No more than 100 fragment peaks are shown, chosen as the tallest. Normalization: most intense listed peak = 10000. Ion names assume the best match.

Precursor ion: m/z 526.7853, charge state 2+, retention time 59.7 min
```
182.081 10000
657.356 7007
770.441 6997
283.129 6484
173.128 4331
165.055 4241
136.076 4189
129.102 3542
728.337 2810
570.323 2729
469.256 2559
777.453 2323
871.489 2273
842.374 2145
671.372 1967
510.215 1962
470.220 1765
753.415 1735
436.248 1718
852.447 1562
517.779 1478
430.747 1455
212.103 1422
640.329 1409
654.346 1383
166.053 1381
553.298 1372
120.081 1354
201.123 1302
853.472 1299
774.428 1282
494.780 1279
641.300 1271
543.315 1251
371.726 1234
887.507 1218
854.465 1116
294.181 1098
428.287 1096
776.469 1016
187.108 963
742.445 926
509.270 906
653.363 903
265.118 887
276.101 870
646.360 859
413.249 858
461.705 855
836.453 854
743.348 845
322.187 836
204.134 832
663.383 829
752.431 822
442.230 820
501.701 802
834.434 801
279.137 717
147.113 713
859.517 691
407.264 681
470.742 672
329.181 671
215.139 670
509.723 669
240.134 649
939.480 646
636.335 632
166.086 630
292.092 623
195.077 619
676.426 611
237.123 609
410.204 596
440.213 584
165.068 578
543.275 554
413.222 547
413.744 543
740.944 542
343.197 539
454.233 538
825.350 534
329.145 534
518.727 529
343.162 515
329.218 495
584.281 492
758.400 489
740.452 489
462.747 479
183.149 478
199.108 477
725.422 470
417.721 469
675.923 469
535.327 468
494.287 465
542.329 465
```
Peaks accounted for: 136.076 imm Y, 173.128 a2, 182.081 y1, 201.123 b2, 215.139 int(LT), 265.118 y2-H2O, 283.129 y2, 329.145 int(VDN), 329.181 b6++, 329.218 b3, 343.162 int(DNL), 343.197 int(KVD), 417.721 y7-H2O++, 428.287 b4, 436.248 b8++, 442.230 int(VDNL), 517.779 p-H2O++, 543.315 b5, 640.329 b6-NH3, 657.356 b6, 742.445 a7, 752.431 b7-H2O, 753.415 b7-NH3, 770.441 b7, 834.434 y7-H2O, 852.447 y7, 853.472 b8-H2O, 854.465 b8-NH3, 871.489 b8
Interpretation: SLKVDNLTY
Match probability: 99%
Molecular formula: C47H77N11O16; Monoisotopic mass: 1051.5550 Da; Error: +1.0 ppm; Matched intensity: 46%; Cleavages seen: 7 of 8; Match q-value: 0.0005; Protein's organism: Homo sapiens; Precursor neutral mass: 1051.556 Da

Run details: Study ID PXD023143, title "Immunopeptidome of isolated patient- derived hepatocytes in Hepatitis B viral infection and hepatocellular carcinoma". Sample: Homo sapiens. Recorded for this sample: extract: HLA-I bound peptides (immunoprecipitation). These are peptides measured without any protease digest. Setup: Orbitrap Fusion Lumos, HCD.